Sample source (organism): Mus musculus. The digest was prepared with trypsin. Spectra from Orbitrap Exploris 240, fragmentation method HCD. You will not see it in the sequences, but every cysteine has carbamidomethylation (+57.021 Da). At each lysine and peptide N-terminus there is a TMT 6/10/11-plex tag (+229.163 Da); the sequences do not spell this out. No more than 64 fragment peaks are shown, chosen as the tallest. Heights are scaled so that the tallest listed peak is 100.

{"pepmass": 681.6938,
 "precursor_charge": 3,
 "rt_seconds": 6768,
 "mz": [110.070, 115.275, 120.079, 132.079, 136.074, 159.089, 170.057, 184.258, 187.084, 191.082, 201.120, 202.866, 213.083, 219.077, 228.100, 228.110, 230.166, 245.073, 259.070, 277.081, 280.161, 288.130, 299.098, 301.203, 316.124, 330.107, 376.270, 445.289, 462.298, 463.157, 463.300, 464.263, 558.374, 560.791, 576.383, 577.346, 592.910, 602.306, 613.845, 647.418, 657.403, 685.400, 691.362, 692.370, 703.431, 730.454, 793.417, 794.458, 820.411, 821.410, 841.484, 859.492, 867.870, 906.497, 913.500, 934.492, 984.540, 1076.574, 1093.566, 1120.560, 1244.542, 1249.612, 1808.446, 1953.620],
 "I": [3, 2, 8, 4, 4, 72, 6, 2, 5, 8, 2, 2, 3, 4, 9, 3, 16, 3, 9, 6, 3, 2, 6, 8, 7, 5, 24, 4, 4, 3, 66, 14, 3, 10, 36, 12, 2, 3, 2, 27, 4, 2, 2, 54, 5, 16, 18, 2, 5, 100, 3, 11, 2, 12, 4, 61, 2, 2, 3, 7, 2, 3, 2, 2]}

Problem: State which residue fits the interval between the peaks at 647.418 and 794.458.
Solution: Observed difference: 147.040. Matching residue: methionine (M) with oxidation. Residue mass: 147.035.

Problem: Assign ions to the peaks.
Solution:
y1 376.270
y2 463.300
y3 576.383
y4 647.418
y5 794.458
b1 301.203
b2 464.263
b3 577.346
b4 692.370
b5 821.410
b6 934.492
b7 1120.560
b8 1249.612
y2-18 445.289
y3-18 558.374
y5-64 730.454
y6-64 859.492
a5 793.417
a6 906.497
int M(ox)A-28 191.082
int LS 201.120
int M(ox)A 219.077
int DE 245.073
int EM(ox)-18 259.070
int EM(ox) 277.081
int WE-28 288.130
int WE 316.124
int WEM(ox) 463.157
imm. Y 136.074
imm. W 159.089
tag ion 230.166

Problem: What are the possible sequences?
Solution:
* AYIDELWEM(ox)ALSK, probability 0.99

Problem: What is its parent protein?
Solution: Exocyst complex component 6B (Exoc6b, A6H5Z3), residues 367 to 379.